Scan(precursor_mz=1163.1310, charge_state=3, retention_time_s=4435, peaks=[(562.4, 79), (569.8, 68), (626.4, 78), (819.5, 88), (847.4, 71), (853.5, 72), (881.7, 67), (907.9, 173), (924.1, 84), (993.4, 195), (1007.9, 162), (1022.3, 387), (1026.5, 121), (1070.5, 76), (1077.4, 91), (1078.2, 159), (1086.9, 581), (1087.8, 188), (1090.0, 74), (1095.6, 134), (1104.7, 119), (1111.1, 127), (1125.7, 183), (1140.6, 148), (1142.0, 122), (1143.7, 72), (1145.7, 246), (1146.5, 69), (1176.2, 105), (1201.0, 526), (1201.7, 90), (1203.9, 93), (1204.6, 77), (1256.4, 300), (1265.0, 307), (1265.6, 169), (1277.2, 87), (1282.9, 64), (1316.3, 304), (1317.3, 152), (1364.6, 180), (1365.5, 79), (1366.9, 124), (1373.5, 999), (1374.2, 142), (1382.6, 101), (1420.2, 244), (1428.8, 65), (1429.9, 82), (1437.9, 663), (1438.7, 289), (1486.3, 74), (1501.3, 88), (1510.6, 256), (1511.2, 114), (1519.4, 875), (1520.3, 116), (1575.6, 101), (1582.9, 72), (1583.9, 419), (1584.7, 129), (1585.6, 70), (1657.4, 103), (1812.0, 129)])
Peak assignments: [(569.8, "y9++"), (626.4, "y10++"), (1366.9, "y11"), (1582.9, "y13"), (1022.3, "y17++"), (1086.9, "y18++"), (1265.0, "y21++"), (1373.5, "y23++"), (1437.9, "y24++"), (1519.4, "y25++"), (1583.9, "y26++"), (1657.4, "b28++"), (1428.8, "y24-H2O++"), (1070.5, "b9-H2O")]
Best hit: ASYEYEDTEDIEDDDDTDDLEKAFEEETR
Reliability: 99%
Calculated mass: 3486.3754 Da; Cleavages seen: 12 of 28; Neutral mass: 3486.371 Da; Stretches of unproven order: A1-Y3, D7-T8, E9-I11, T17-D18, E21-T28

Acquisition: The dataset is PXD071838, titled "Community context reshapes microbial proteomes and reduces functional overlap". The peptides result from digestion with trypsin. Fragment ions were generated by CID. Fragment masses are of low resolution, good to about 0.5 m/z.